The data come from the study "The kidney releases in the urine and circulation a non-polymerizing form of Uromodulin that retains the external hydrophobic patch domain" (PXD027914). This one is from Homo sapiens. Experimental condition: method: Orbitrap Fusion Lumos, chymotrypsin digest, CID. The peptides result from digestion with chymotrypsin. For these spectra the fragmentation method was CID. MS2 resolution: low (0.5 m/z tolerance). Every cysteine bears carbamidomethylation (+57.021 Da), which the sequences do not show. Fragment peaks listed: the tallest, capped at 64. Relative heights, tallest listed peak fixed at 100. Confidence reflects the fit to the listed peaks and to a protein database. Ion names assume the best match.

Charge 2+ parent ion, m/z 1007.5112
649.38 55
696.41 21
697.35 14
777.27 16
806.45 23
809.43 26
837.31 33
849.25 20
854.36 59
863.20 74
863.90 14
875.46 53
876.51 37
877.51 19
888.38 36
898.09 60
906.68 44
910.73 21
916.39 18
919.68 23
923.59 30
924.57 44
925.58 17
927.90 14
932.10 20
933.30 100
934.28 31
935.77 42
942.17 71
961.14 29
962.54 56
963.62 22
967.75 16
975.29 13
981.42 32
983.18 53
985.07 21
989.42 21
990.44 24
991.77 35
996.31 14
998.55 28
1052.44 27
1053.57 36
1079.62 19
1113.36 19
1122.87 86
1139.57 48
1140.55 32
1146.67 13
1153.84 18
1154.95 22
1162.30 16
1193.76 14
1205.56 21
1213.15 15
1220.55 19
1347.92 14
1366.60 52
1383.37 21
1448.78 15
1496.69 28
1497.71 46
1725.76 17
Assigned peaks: 696.41 (b6), 806.45 (b14++), 809.43 (b7), 863.20 (b15++), 875.46 (y8), 876.51 (y8 M+1), 923.59 (b8), 942.17 (b17++), 962.54 (y9), 963.62 (y9 M+1), 998.55 (p-H2O++), 1052.44 (b9), 1139.57 (b10), 1140.55 (b10 M+1), 1205.56 (y11), 1496.69 (b13)
Leading candidate: NTHITELNESPFLN(+0.98)ISAL - 0.90
Explained intensity: 30% | Order not fixed by the main ion series: N1-E6, P11-L13, S16-A17